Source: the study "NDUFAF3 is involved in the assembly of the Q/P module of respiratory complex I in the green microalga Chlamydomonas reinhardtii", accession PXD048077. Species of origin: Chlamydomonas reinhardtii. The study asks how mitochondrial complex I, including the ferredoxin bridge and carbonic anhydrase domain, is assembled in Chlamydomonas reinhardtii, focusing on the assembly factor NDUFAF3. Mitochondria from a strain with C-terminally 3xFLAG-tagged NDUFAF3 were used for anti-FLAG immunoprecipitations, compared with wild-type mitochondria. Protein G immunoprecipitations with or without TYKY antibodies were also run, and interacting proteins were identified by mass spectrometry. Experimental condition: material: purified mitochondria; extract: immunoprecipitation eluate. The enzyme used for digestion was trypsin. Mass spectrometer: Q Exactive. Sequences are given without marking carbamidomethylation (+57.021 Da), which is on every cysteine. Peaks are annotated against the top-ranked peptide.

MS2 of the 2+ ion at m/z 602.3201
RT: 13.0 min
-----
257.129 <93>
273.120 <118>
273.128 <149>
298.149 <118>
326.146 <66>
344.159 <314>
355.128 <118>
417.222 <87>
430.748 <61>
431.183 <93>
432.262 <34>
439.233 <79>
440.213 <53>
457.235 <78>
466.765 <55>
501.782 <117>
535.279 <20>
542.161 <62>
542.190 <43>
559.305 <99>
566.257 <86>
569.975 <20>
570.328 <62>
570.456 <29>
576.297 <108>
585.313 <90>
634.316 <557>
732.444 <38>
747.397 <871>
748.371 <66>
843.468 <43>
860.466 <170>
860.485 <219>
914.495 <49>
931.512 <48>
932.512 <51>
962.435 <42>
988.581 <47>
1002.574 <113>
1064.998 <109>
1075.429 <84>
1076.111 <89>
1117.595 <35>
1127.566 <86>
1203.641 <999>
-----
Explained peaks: y3 432.262; y5 634.316; y6 747.397; y7 860.485; y7^2+ 430.748; y8 931.512; y9 1002.574; y9^2+ 501.782; b3 273.120; b4 344.159; b5 457.235; b6 570.328; y7-NH3 843.468; y8-NH3 914.495; b4-H2O 326.146; b5-H2O 439.233; b5-NH3 440.213; precursor 1203.641; y8 M+1 932.512
Interpretation: SNAALLSDKER 0.99
Elemental formula: C49H86N16O19 | Calculated mass: 1202.6255 Da | Precursor mass error: +0.1 ppm | Share of listed intensity explained: 66% | Backbone bonds with an ion: 6 of 10 | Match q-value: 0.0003 | Protein match: UTP-monosaccharide-1-phosphate uridylyltransferase (CHLRE_14g621751v5, A0A2K3CY14) | Organism: Chlamydomonas reinhardtii | Precursor neutral mass: 1202.626 Da | Order not shown by the fragments: S1-N2, S7-D8, K9-R11